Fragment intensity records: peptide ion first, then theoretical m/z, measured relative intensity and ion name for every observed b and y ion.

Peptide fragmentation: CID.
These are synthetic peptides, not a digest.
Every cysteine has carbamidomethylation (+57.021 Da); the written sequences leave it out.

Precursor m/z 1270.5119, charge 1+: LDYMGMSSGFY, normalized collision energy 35
473.203 1 y4
560.235 4 y5
580.244 3 b5
691.276 4 y6
711.284 18 b6
748.297 13 y7
798.316 10 b7
879.338 12 y8
885.348 11 b8
942.370 15 b9
1042.401 15 y9
1089.438 100 b10

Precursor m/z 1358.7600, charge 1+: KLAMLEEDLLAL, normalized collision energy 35
557.348 2 b5
686.391 4 b6
802.419 4 y7
815.433 4 b7
915.503 7 y8
930.460 13 b8
1043.544 25 b9
1156.628 93 b10
1227.665 100 b11

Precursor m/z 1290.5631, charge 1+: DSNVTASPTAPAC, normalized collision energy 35
416.178 1 b4
418.175 5 y4
616.276 56 y6
675.294 4 b7
703.308 21 y7
772.347 4 b8
774.345 3 y8
873.395 6 b9
875.393 8 y9
944.432 100 b10
974.461 1 y10
1041.485 2 b11
1088.504 1 y11
1112.522 15 b12

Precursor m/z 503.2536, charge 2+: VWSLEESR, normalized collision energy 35
262.151 4 y2
286.155 42 b2
373.187 7 b3
391.194 5 y3
453.719 5 y7^2+
486.271 3 b4
520.236 11 y4
615.314 2 b5
633.320 10 y5
720.352 100 y6
744.356 2 b6
906.432 3 y7

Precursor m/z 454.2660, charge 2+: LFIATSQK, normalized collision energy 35
261.160 53 b2
324.190 4 y6^2+
362.203 4 y3
374.244 12 b3
397.724 2 y7^2+
445.281 23 b4
463.251 12 y4
534.288 34 y5
546.329 2 b5
647.372 100 y6
794.441 4 y7

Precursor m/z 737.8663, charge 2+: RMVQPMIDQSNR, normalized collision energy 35
376.194 1 y3
387.217 3 b3
486.244 16 b8^2+
504.252 77 y4
515.276 12 b4
619.279 3 y5
743.369 2 b6
856.453 10 b7
863.404 1 y7
960.457 13 y8
971.480 100 b8
1088.515 2 y9
1099.539 4 b9
1186.571 2 b10
1187.584 6 y10
1300.614 6 b11
1318.624 9 y11

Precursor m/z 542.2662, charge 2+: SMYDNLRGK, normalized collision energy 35
204.134 3 y2
219.080 14 b2
294.185 5 y5^2+
351.698 2 y6^2+
360.235 8 y3
382.143 3 b3
433.230 100 y7^2+
473.319 7 y4
497.170 9 b4
498.750 20 y8^2+
587.362 41 y5
702.389 37 y6
865.453 58 y7
880.398 7 b7
937.420 3 b8

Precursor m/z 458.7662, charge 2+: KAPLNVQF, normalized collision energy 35
166.086 44 y1
200.139 12 b2
294.145 20 y2
312.197 15 b6^2+
376.227 34 b7^2+
393.213 27 y3
410.276 10 b4
507.256 23 y4
524.319 30 b5
620.340 1 y5
623.388 34 b6
717.393 25 y6
751.446 100 b7

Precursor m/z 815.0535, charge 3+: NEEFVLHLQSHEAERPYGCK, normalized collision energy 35
244.093 3 b2
364.165 2 y3
373.135 10 b3
390.695 3 y6^2+
455.216 3 y7^2+
490.735 5 y8^2+
491.753 6 b8^2+
520.204 8 b4
527.228 2 y4
555.256 6 y9^2+
599.299 3 b10^2+
619.272 7 b5
623.785 5 y10^2+
624.281 26 y5
667.301 19 y11^2+
731.331 16 y12^2+
732.356 13 b6
767.868 9 b13^2+
780.382 31 y6
787.873 46 y13^2+
832.389 4 b14^2+
856.402 84 y14^2+
869.415 7 b7
909.425 4 y7
910.440 7 b15^2+
912.944 100 y15^2+
962.478 62 y16^2+
980.462 10 y8
982.499 10 b8
1036.013 85 y17^2+
1040.498 2 b17^2+
1069.009 3 b18^2+
1100.534 83 y18^2+
1109.504 13 y9
1110.558 7 b9
1149.024 5 b19^2+
1165.055 4 y19^2+
1197.590 2 b10
1333.595 4 y11
1334.649 2 b11
1461.654 1 y12
1463.691 1 b12